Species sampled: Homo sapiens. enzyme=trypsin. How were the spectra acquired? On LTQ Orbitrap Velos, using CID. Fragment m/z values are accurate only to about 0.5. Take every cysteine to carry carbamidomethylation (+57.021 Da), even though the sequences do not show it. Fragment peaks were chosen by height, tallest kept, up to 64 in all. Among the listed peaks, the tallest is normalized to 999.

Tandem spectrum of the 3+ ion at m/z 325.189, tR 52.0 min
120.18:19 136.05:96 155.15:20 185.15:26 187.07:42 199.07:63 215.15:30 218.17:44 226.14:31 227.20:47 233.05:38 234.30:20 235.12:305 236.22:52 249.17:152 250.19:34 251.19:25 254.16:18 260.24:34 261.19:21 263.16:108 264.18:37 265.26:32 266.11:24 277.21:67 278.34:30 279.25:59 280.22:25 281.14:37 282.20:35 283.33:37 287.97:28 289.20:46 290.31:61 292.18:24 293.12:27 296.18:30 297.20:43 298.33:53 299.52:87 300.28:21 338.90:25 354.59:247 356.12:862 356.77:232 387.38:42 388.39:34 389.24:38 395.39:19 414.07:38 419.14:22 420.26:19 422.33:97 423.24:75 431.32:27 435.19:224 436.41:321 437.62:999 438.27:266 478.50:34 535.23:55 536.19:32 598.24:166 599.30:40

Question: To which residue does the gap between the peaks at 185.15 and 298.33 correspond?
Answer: The gap comes to 113.18. The residue that fits is leucine or isoleucine (L/I), residue mass 113.08.

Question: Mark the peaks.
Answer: {"y6++": 437.62, "y5++": 356.12, "a2": 235.12, "y3": 435.19, "y4": 598.24, "b2": 263.16, "imm. Y": 136.05, "y4++": 299.52, "y2": 298.33, "y4 13C": 599.30, "y1": 185.15}

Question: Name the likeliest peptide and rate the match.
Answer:
#1 VYIYHLR[+10.0083] (firm, 99%)

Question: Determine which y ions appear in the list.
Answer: y1, y2, y3, y4, y5 and y6.

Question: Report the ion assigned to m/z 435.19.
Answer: The ion y3 gives the peak at m/z 435.19; it corresponds to the last 3 residues (HLR), charge 1+.

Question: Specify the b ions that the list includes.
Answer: b2.

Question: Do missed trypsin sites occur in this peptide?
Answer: None.